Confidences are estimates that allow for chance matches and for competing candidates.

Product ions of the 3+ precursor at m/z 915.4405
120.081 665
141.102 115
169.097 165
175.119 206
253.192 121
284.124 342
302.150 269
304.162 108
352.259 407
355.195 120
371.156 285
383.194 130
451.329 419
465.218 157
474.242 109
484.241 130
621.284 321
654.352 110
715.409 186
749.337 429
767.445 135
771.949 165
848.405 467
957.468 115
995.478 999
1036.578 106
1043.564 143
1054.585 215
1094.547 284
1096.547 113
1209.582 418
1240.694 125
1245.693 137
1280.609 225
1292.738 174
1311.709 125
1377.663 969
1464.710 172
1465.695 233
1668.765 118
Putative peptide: ESATITC[Carbamidomethyl]LVTGFSPADVFVQWMQ[Deamidated]R (confidence 99%)
Elemental formula: C122H186N30O38S2
Error: +0.4 ppm
Intensity explained: 66%
Bond coverage: 12 of 23
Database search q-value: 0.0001
Measured neutral mass: 2743.300 Da
Residues whose order the peaks leave open: E1-T10, G11-F12, W21-M22
Assigned peaks: 175.119 = y1, 304.162 = y2, 621.284 = y4, 749.337 = y5, 848.405 = y6, 995.478 = y7, 1094.547 = y8, 1209.582 = y9, 1377.663 = y11, 1668.765 = y14, 1280.609 = b12, 1464.710 = b14, 371.156 = b4-H2O, 484.241 = b5-H2O, 957.468 = b9-H2O, 141.102 = int PA-CO, 169.097 = int PA, 284.124 = int PAD, 383.194 = int PADV, 474.242 = int TC[Carbamidomethyl]LV, 120.081 = immonium F

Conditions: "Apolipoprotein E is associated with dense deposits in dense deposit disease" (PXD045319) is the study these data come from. The biological source of the sample is Homo sapiens. Experimental condition: material: laser-microdissected glomeruli (FFPE kidney biopsy). The protease here was trypsin.